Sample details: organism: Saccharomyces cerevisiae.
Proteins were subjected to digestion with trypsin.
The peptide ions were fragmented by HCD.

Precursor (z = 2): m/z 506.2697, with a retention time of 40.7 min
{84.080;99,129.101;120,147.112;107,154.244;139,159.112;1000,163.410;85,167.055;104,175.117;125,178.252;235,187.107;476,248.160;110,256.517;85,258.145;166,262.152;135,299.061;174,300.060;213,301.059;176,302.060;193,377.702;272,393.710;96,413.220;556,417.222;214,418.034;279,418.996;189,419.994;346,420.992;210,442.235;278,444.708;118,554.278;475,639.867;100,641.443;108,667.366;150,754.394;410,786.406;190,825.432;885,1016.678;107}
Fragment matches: 159.112 a2, 825.432 y7, 413.220 y7++, 187.107 b2, 554.278 y4, 754.394 y6, 377.702 y6++, 417.222 y3, 258.145 b3, 667.366 y5, 175.117 y1
Peptide candidates:
1) SVASIHNQR | firm, 99%
Modified residues: none; Formula: C41H70N16O14; Calculated mass: 1010.5257 Da; Mass error: -0.9 ppm; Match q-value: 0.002; Observed mass: 1010.525 Da; Specificity: one end was not made by the enzyme